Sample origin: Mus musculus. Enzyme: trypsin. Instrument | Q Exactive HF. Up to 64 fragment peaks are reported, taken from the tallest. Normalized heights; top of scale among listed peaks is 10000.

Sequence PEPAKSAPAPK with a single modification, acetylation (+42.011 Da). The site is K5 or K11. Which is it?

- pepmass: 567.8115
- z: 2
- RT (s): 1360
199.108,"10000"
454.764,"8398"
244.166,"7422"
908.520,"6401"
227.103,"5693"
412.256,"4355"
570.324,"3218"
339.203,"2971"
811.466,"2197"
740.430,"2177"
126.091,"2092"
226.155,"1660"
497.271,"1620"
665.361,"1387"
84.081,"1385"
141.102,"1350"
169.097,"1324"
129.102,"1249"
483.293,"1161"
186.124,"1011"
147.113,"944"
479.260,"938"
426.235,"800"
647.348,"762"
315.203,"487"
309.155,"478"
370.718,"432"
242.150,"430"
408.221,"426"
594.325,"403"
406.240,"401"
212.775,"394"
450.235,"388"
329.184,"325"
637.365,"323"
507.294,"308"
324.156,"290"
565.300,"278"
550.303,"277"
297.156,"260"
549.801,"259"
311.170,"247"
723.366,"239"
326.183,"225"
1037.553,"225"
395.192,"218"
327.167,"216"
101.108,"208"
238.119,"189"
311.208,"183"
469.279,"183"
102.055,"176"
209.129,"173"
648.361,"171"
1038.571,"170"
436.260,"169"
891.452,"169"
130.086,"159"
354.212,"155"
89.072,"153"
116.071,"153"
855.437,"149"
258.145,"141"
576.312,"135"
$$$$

K5 accounts for y2 at 244.166, y4 at 412.256 and y6 at 570.324, which K11 cannot do. The site of modification is K5; the peptide is PEPAK(ac)SAPAPK.

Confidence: very high, 99%
Interpreted peaks: 84.08 [immonium K-NH3]; 101.11 [immonium K]; 102.06 [immonium E]; 126.09 [immonium K(ac)-NH3]; 129.10 [y1-H2O]; 130.09 [y1-NH3]; 141.10 [int(PA-CO)]; 147.11 [y1]; 169.10 [int(PA)]; 199.11 [a2]; 226.16 [y2-H2O]; 227.10 [b2]; 242.15 [y5 2+]; 244.17 [y2]; 258.15 [int(K(ac)S)]; 311.17 [int(AK(ac)S-H2O)]; 315.20 [y3]; 324.16 [b3]; 327.17 [int(SAPA)]; 329.18 [int(AK(ac)S)]; 339.20 [int(PAK(ac))]; 370.72 [y7 2+]; 395.19 [b4]; 406.24 [y8 2+]; 412.26 [y4]; 426.24 [int(PAK(ac)S)]; 454.76 [y9 2+]; 483.29 [y5]; 497.27 [int(PAK(ac)SA)]; 565.30 [b5]; 570.32 [y6]; 594.33 [int(PAK(ac)SAP)]; 723.37 [b7]; 740.43 [y7]; 811.47 [y8]; 891.45 [b9]; 908.52 [y9]; 1037.55 [y10]